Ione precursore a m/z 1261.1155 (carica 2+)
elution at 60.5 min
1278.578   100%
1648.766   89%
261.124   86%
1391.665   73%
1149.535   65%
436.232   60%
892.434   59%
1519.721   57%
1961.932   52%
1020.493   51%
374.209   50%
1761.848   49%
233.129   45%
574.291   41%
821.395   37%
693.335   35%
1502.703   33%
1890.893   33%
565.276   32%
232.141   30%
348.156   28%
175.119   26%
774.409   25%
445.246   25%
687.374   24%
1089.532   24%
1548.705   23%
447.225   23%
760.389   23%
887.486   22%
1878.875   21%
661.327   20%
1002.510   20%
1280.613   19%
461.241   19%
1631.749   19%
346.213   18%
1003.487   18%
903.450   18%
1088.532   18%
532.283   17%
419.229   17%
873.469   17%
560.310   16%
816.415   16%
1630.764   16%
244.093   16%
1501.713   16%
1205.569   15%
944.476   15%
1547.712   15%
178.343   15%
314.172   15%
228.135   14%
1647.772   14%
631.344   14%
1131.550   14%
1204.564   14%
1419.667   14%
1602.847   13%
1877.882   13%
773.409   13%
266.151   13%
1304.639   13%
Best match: VSPYIAELEQLEEQAQQEGFGR, probability 99%
Modifications: none
Molecular formula: C110H169N29O39
Monoisotopic mass: 2520.2132 Da
Bonds covered: 17 of 21
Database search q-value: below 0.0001
Neutral mass: 2520.216 Da
Stretches of unproven order: V1-Y4, G19-F20
Assignments:
1278.578   100% y11
1648.766   89% y14
261.124   86% PY internal
1391.665   73% y12
1149.535   65% y10
436.232   60% y4
892.434   59% y8
1519.721   57% y13
1961.932   52% y17
1020.493   51% y9
374.209   50% PYI internal
1761.848   49% y15
233.129   45% PY-CO internal
574.291   41% PYIAE internal
821.395   37% y7
693.335   35% y6
1502.703   33% y13-NH3
1890.893   33% y16
565.276   32% y5
232.141   30% y2
348.156   28% SPY internal
175.119   26% y1
774.409   25% unassigned
445.246   25% PYIA internal
687.374   24% PYIAEL internal
1089.532   24% unassigned
1548.705   23% unassigned
447.225   23% b4
760.389   23% b7
887.486   22% unassigned
1878.875   21% unassigned
661.327   20% unassigned
1002.510   20% b9
1280.613   19% unassigned
461.241   19% SPYI internal
1631.749   19% y14-NH3
346.213   18% unassigned
1003.487   18% unassigned
903.450   18% unassigned
1088.532   18% unassigned
532.283   17% unassigned
419.229   17% a4
873.469   17% b8
560.310   16% b5
816.415   16% unassigned
1630.764   16% y14-H2O
244.093   16% unassigned
1501.713   16% unassigned
1205.569   15% unassigned
944.476   15% unassigned
1547.712   15% unassigned
178.343   15% unassigned
314.172   15% IAE internal
228.135   14% unassigned
1647.772   14% unassigned
631.344   14% b6
1131.550   14% unassigned
1204.564   14% unassigned
1419.667   14% unassigned
1602.847   13% unassigned
1877.882   13% unassigned
773.409   13% unassigned
266.151   13% b3-H2O
1304.639   13% unassigned

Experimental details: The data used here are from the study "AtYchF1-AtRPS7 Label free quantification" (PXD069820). Biological source: Arabidopsis thaliana. Conditions of this sample: material: whole seedlings; time: 11 days old. Peptides were produced with trypsin as the protease. Fragment spectra were generated by HCD and measured on Orbitrap Fusion Lumos.